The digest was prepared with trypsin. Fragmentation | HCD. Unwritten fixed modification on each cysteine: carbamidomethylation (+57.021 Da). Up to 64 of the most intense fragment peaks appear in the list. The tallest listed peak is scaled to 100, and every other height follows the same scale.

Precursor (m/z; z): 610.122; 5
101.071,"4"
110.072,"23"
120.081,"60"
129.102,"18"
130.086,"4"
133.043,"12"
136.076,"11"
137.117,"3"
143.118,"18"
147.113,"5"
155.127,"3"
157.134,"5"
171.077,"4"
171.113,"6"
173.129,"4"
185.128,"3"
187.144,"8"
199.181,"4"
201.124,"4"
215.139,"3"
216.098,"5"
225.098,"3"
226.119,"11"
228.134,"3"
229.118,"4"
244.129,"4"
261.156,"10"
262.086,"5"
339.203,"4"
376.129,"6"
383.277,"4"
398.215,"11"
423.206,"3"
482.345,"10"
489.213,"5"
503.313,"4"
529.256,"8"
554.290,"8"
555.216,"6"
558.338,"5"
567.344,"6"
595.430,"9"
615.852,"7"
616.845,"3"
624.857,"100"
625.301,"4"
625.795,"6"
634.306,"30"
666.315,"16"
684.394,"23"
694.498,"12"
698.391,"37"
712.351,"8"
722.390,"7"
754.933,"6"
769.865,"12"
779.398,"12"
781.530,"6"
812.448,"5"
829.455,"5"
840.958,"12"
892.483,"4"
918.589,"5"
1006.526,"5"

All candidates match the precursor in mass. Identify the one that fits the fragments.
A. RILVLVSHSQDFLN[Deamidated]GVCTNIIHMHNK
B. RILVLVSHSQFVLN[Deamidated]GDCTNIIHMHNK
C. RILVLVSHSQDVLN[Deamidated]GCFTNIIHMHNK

Answer: A (RILVLVSHSQDFLN[Deamidated]GVCTNIIHMHNK).

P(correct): 0.99
Fragment assignments:
147.113: y1
261.156: y2
398.215: y3
529.256: y4
666.315: y5
779.398: y6
892.483: y7
1006.526: y8
554.290: y9++
634.306: y10++
423.206: y10+++
712.351: y12++
769.865: y13++
383.277: b3
482.345: b4
595.430: b5
694.498: b6
781.530: b7
918.589: b8
503.313: b9++
567.344: b10++
624.857: b11++
698.391: b12++
754.933: b13++
812.448: b14++
840.958: b15++
129.102: y1-H2O
130.086: y1-NH3
244.129: y2-NH3
625.301: y10-H2O++
625.795: y10-NH3++
558.338: b10-H2O++
615.852: b11-H2O++
201.124: internal LN[Deamidated]-CO
216.098: internal SQ
225.098: internal SH
228.134: internal NI
229.118: internal LN[Deamidated]
262.086: internal CT
376.129: internal CTN
489.213: internal CTNI
101.071: Q immonium
110.072: H immonium
120.081: F immonium
133.043: C(cam) immonium